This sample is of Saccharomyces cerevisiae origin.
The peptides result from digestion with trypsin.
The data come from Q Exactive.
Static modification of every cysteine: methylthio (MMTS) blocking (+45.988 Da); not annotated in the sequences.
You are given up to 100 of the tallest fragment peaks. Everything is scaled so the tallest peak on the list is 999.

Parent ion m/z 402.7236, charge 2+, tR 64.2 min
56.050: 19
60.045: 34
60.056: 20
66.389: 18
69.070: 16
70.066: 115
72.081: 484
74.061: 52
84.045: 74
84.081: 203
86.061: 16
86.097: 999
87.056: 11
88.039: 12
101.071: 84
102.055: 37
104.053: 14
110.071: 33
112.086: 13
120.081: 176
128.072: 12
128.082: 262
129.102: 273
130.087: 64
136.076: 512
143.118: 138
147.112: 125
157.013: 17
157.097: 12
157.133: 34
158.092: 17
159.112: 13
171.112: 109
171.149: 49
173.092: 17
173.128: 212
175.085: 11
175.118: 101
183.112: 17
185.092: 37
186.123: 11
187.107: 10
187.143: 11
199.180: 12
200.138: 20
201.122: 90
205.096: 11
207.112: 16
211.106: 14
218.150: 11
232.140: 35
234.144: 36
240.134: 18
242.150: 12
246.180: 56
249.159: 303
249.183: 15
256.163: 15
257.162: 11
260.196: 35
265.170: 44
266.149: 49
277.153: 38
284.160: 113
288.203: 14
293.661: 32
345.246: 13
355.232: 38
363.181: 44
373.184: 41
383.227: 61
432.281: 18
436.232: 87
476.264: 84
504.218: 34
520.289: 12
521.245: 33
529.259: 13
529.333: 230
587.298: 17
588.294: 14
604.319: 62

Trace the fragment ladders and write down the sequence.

In neutral form, the 2+ precursor at m/z 402.7236 has a mass of 803.433 Da.

y ladder from the C-terminus, baseline water + proton = 19.018:
y1 175.118: +156.100 = R
y2 232.140: +57.022 = G
y3 363.181: +131.041 = M
y4 476.264: +113.083 = L/I
y5 604.319: +128.055 = Q
Spacing between the final y ion and MH+: 200.12 = a mass that would fit L/I + S, or T + V

Combined: <gap 200.12>QLMGR. These steps give only the mass of each gap. Mass does not tell L from I, so L stands for either.

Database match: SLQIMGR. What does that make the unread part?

200.12: SL, 200.116 by calculation
Calculated mass 803.432 Da; observed 803.433 Da.

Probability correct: 90%
Annotated peaks: {"175.118": "y1 +R", "232.140": "y2 +G", "363.181": "y3 +M", "476.264": "y4 +I", "604.319": "y5 +Q", "201.122": "b2 +SL", "158.092": "y1-NH3", "587.298": "y5-NH3", "183.112": "b2-H2O", "60.045": "a1", "173.128": "a2", "355.232": "int(LQI)", "84.045": "Imm-Q-NH3", "86.097": "Imm-L/I", "101.071": "Imm-Q", "104.053": "Imm-M", "112.086": "Imm-R-NH3"}